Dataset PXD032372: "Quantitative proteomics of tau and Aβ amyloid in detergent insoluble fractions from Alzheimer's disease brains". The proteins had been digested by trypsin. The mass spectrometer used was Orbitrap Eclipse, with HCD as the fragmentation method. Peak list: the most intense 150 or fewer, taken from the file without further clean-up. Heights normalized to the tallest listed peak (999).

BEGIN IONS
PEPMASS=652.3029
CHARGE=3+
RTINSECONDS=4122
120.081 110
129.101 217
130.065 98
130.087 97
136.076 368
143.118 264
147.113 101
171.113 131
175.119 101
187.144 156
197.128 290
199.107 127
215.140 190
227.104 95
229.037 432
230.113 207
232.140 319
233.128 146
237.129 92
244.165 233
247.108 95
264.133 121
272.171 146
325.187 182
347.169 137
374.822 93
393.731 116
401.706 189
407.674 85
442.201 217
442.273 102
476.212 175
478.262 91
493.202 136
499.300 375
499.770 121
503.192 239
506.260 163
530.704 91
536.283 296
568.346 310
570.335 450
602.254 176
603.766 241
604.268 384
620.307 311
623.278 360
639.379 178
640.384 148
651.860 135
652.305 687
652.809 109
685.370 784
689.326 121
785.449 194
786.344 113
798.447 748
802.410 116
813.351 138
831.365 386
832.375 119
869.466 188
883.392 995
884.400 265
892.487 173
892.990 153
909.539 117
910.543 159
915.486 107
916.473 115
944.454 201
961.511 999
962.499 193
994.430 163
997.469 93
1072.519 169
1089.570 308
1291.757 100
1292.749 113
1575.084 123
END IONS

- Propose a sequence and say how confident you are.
  1. SDYHVTQLQPYFEN[+0.9840]GR (98%)

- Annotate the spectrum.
  y1 (175.119), y2 (232.140), y3 (347.169), y4 (476.212), y5 (623.278), y6 (786.344), y7 (883.392), y7(2+) (442.201), b4 (503.192), b5 (602.254), b7 (831.365), b8 (944.454), b9 (1072.519), y8-NH3 (994.430), b7-H2O (813.351), b7-NH3(2+) (407.674), parent(3+) (652.305), imm(F) (120.081), imm(Y) (136.076), b7+i (832.375), y7+i (884.400)

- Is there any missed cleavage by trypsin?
  No.

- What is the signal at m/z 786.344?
  The peak at m/z 786.344 belongs to y6, i.e. the last 6 residues (YFENGR), charge 1+.

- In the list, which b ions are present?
  b4, b5, b7, b8 and b9.